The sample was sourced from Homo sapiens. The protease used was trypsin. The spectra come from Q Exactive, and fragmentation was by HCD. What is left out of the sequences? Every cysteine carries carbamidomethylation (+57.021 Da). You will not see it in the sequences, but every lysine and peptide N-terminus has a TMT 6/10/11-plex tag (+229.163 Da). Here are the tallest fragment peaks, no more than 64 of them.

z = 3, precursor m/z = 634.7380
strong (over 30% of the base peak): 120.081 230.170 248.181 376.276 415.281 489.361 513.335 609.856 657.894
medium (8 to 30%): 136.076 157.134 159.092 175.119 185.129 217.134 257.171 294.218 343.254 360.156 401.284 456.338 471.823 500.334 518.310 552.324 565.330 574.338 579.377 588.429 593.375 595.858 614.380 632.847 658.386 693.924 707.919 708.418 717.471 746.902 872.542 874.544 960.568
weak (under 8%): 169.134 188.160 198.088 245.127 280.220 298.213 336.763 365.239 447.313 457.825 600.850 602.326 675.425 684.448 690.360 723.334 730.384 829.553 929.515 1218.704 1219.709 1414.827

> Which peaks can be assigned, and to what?
y1 +K = 376.276, y2 +I = 489.361, y3 +V = 588.429, y4 +E = 717.471, y6 +GW = 960.568, b1(2+) +K = 294.218, b3 +IE = 829.553, b3(2+) = 415.281, b4(2+) +L = 471.823, b5(2+) +G = 500.334, b6(2+) +W = 593.375, b7(2+) +E = 657.894, imm W = 159.092, intact tag = 230.170

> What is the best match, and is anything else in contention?
* KIELGWEVIK (99%)

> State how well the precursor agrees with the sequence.
Theory gives m/z 634.7392; the error is then -1.9 ppm.

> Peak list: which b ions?
b1, b3, b4, b5, b6 and b7.

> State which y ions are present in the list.
y1, y2, y3, y4 and y6.

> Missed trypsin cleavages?
Number missed: 1, directly after K1.